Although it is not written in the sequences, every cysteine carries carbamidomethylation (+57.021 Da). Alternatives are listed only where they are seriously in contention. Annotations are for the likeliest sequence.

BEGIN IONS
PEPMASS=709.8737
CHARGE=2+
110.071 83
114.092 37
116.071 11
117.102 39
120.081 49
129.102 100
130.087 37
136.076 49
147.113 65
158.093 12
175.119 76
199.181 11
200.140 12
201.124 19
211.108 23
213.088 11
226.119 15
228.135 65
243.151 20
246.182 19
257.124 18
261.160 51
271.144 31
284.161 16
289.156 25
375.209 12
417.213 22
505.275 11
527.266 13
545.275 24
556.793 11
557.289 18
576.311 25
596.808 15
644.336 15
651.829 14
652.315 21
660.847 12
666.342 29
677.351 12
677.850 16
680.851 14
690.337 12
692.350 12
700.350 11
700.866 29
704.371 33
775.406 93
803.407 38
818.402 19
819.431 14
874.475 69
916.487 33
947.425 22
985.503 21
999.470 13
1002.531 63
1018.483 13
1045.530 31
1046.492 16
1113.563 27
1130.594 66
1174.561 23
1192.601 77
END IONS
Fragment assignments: 175.119: y1 | 505.275: y4 | 576.311: y5 | 704.371: y6 | 775.406: y7 | 874.475: y8 | 1002.531: y9 | 1130.594: y10 | 289.156: b2 | 417.213: b3 | 545.275: b4 | 644.336: b5 | 158.093: y1-NH3 | 985.503: y9-NH3 | 1113.563: y10-NH3 | 557.289: y10-NH3^2 | 271.144: b2-H2O | 527.266: b4-H2O | 556.793: b10-NH3^2 | 114.092: a1 | 261.160: a2 | 700.866: p-H2O^2 | 200.140: internal-QV-CO | 228.135: internal-QV | 257.124: internal-QQ | 120.081: Imm-F
ID: (+42.01)-VFQQVAQASKDR (80%)

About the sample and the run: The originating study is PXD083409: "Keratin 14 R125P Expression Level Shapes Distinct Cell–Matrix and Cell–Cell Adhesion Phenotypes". Biological source: Homo sapiens. The sample: material: integrin adhesion complexes from keratinocytes; time: 72 h culture; extract: DTBP-crosslinked integrin adhesion complex isolation, in-gel trypsin digestion. The digest was prepared with trypsin. The spectra were recorded on Q Exactive HF.